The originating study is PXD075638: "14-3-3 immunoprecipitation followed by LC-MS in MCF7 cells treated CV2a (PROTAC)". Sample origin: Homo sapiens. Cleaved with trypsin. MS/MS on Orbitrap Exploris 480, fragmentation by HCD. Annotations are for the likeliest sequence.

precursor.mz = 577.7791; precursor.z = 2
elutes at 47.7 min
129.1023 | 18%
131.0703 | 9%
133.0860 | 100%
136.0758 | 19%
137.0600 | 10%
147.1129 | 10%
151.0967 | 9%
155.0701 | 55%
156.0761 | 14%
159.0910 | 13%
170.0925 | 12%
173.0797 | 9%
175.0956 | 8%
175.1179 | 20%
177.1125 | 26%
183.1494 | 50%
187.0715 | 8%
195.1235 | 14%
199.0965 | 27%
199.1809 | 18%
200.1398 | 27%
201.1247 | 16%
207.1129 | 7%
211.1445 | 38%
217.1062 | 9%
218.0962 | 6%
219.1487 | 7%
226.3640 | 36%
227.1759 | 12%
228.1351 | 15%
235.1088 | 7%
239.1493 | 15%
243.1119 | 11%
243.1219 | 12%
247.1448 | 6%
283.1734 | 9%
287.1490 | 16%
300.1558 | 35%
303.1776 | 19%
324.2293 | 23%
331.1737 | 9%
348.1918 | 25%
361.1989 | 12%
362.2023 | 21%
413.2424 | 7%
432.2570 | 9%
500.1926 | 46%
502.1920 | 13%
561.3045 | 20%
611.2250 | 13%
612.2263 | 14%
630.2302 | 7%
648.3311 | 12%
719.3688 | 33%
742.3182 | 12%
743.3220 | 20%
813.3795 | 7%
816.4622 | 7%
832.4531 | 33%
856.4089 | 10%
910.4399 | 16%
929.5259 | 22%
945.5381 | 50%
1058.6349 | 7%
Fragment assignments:
- y4, 500.19
- b3, 300.16
- y1, 156.08
- y5-H2O, 611.23
- y6, 742.32
- y2, 243.11
- b2, 187.07
- b4, 413.24
Proposed sequence: ADLLLEPC[+57.0215]SH
Est. probability: 85%
Chemical formula: C49H79N13O17S
Calculated mass: 1153.5438 Da
Precursor mass error: -0.1 ppm
Backbone bonds with an ion: 6 of 9
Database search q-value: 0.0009
Protein match: Myosin-14 (MYH14, Q7Z406)
Location: 317-326
Taxon: Homo sapiens
Observed mass: 1153.544 Da
Termini: one end was not made by the enzyme
Order not shown by the fragments: A1-D2, L5-E6, P7-C8